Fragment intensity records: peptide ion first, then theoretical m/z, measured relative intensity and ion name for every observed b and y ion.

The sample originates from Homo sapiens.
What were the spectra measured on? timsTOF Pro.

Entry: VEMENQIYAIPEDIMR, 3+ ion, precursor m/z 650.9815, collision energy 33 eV
360.1588 32 b3
380.6866 50 y6^2
419.2435 31 y3
489.2014 35 b4
534.2704 77 y4
603.2443 32 b5
663.3130 21 y5
731.3029 53 b6
760.3658 100 y6
844.3869 22 b7
873.4499 51 y7
944.4870 24 y8
1078.4874 40 b9
1107.5503 12 y9

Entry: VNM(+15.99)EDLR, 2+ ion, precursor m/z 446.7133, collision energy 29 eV
288.2030 96 y2
403.2299 84 y3
532.2725 100 y4
679.3079 61 y5
718.3076 79 b6
793.3509 61 y6

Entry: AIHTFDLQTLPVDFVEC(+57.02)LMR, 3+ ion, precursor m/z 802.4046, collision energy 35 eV
633.3045 56 y10^2
708.3168 83 y5
726.3801 72 b13^2
740.3704 76 y12^2
807.3851 51 y6
849.4485 100 b15^2
1027.5208 60 b9
1069.4805 66 y8
1265.6017 32 y10

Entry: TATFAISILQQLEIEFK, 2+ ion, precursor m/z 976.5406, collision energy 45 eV
423.2238 100 y3
492.2453 61 b5
536.3079 25 y4
605.3293 63 b6
665.3505 28 y5
692.3614 62 b7
778.4345 91 y6
906.4931 81 y7
918.5295 50 b9
1034.5516 50 y8
1046.5881 81 b10
1147.6357 70 y9
1260.7198 43 y10
1347.7518 53 y11
1460.8359 47 y12

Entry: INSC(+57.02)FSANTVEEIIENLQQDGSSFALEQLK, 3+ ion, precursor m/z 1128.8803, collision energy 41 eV
388.2554 100 y3
517.2980 70 y4
630.3821 62 y5
701.4192 85 y6
709.2974 14 b6
780.3345 56 b7
848.4876 54 y7
894.3774 46 b8
960.4891 39 y17^2
995.4251 52 b9
1079.5731 27 y10
1081.5524 32 y19^2
1094.4935 48 b10
1146.0737 67 y20^2
1194.6001 37 y11
1195.6079 22 y21^2
1322.6587 51 y12
1382.1877 61 y25^2
1450.7173 58 y13
1455.7220 28 y26^2
1578.7468 49 b14